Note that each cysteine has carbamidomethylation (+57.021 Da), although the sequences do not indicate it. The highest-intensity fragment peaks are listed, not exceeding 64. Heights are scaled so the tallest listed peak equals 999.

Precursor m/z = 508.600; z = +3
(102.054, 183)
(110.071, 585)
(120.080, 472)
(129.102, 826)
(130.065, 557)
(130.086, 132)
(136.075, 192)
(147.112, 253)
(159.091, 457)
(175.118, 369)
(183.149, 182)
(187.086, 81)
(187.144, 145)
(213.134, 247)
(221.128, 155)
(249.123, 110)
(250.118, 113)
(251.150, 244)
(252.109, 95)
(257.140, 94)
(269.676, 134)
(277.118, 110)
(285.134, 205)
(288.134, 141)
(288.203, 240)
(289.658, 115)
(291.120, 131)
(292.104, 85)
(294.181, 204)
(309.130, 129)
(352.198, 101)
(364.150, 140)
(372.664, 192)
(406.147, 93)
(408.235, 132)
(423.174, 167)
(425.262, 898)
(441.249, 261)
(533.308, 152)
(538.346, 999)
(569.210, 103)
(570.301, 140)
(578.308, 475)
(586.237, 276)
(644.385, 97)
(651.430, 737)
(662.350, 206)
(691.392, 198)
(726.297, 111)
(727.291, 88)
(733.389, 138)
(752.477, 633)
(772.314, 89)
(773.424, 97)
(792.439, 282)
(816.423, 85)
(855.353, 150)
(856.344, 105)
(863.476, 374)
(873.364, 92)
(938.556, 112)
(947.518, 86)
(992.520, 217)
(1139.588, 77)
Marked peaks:
175.118 y(1)
288.203 y(2)
425.262 y(3)
213.134 y(3)++
538.346 y(4)
269.676 y(4)++
651.430 y(5)
752.477 y(6)
938.556 y(7)
309.130 b(3)
423.174 b(4)
586.237 b(5)
772.314 b(6)
873.364 b(7)
408.235 y(3)-NH3
291.120 b(3)-H2O
292.104 b(3)-NH3
406.147 b(4)-NH3
569.210 b(5)-NH3
855.353 b(7)-H2O
856.344 b(7)-NH3
251.150 int LH
252.109 int NH
288.134 int WT
110.071 immonium H
136.075 immonium Y
159.091 immonium W
Candidate peptides:
  GNHNYWTLLHLR | 99%
Explained intensity: 51%
Bond coverage: 9 of 11
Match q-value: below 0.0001
Precursor neutral mass: 1522.778 Da
Order taken from the database: G1-H3
Probable second peptide in the scan: KVGTFEATIHFFK/3 at m/z 508.94, with y(1) 147.112, y(2) 294.181, y(3) 441.249, b(5) 533.308, y(4) 578.308, b(6) 662.350, y(5) 691.392, b(7) 733.389, y(6) 792.439, y(7) 863.476, b(9) 947.518, y(8) 992.520, y(9) 1139.588

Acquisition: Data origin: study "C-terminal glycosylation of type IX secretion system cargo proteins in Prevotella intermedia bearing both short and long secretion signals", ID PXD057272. Source organism: Prevotella intermedia ATCC 25611 = DSM 20706. Recorded for this sample: strain: ATCC 25611; medium: brain-heart infusion and tryptic soy broth with hemin, vitamin K and cysteine; time: 24 h growth. Cleavage enzyme: trypsin. Instrument = Orbitrap Fusion Lumos.